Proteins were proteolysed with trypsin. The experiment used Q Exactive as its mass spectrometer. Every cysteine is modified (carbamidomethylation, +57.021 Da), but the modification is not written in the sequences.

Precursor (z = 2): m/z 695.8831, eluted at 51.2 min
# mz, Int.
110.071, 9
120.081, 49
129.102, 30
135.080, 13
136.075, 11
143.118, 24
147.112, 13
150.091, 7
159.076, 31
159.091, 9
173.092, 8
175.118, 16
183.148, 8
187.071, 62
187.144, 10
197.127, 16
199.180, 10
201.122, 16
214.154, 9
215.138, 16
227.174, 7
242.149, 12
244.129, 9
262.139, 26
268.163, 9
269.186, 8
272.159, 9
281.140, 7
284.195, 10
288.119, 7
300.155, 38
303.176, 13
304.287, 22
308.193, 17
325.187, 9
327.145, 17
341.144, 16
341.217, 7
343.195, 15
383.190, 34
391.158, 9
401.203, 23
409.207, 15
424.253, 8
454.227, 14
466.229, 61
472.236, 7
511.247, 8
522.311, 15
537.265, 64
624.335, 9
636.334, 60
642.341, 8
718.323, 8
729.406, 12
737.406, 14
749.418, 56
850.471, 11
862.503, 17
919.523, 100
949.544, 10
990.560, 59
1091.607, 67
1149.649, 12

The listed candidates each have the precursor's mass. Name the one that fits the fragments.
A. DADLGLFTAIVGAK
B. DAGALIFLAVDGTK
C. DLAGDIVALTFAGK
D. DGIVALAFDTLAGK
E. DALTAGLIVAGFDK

E, that is, DALTAGLIVAGFDK. The counts of b and y ions that match are 2 for A, 3 for B, 3 for C, 1 for D and 16 for E.

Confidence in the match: 0.99
What each peak is: 120.081: immonium F, 129.102: y1-H2O, 147.112: y1, 159.076: a2, 173.092: internal TA, 187.071: b2, 187.144: internal LT-CO, 197.127: internal LT-H2O, 199.180: internal LI-CO, 215.138: internal LT, 227.174: internal LI, 242.149: internal AGL, 244.129: y2-H2O, 262.139: y2, 272.159: a3, 284.195: internal GLI, 300.155: b3, 341.217: internal IVAG, 343.195: internal LTAG, 383.190: b4-H2O, 391.158: internal AGFD, 401.203: b4, 409.207: y3, 454.227: b5-H2O, 466.229: y4, 472.236: b5, 511.247: b6-H2O, 537.265: y5, 624.335: b7-H2O, 636.334: y6, 642.341: b7, 749.418: y7, 862.503: y8, 919.523: y9, 990.560: y10, 1091.607: y11